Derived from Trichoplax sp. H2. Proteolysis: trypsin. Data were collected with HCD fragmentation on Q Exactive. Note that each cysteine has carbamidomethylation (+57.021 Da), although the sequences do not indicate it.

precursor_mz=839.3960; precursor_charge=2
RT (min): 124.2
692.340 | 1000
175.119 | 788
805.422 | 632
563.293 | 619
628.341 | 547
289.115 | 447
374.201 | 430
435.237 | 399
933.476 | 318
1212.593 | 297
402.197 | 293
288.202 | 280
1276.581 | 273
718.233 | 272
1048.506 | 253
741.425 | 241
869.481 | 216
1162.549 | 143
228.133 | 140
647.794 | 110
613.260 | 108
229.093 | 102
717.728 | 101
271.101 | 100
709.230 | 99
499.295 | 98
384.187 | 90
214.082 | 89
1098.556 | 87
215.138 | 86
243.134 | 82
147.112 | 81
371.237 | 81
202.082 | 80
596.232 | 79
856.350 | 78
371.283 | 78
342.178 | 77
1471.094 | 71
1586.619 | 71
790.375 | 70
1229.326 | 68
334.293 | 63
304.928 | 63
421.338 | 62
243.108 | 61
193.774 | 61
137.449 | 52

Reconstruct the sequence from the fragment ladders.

At charge 2+, a precursor m/z of 839.3960 gives a neutral mass of 1676.777 Da.

y series (read from the C-terminus; start 19.018, water plus a proton):
y1 175.119: +156.101 = R
y2 288.202: +113.083 = L/I
y3 435.237: +147.035 = M(+15.99)
y4 563.293: +128.056 = Q
y5 692.340: +129.047 = E
y6 805.422: +113.082 = L/I
y7 933.476: +128.054 = Q
y8 1048.506: +115.030 = D
y9 1162.549: +114.043 = N
y10 1276.581: +114.032 = N
MH+ exceeds the last y ion by 401.20, corresponding to unidentified residues

b ladder from the N-terminus, baseline proton = 1.007:
b(n) 289.115: +288.108 = maybe C(+57.02) + K, or C(+57.02) + Q; order not shown
b(n) 402.197: +113.082 = L/I

Putting the steps together: [gap 288.108]LNNDQLEQM[Oxidation]LR. This is not a full sequence. L = Leu or Ile.

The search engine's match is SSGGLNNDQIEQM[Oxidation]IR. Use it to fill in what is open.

SSGG accounts for the 288.108 gap (calc. 288.107).
Peptide mass: 1676.779 Da (calculated).

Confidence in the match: very high, 99%
Labelled peaks: 175.119 = y1, 202.082 = internal SGG, 214.082 = b3-H2O, 215.138 = internal IE-CO, 228.133 = internal LN, 229.093 = internal NN, 243.134 = internal IE, 271.101 = b4-H2O, 288.202 = y2, 289.115 = b4, 342.178 = internal LNN, 371.237 = y3-CH4SO, 374.201 = a5, 384.187 = b5-H2O, 402.197 = b5, 435.237 = y3, 499.295 = y4-CH4SO, 563.293 = y4, 613.260 = b7-NH3, 628.341 = y5-CH4SO, 692.340 = y5, 741.425 = y6-CH4SO, 805.422 = y6, 869.481 = y7-CH4SO, 933.476 = y7, 1048.506 = y8, 1098.556 = y9-CH4SO, 1162.549 = y9, 1212.593 = y10-CH4SO, 1276.581 = y10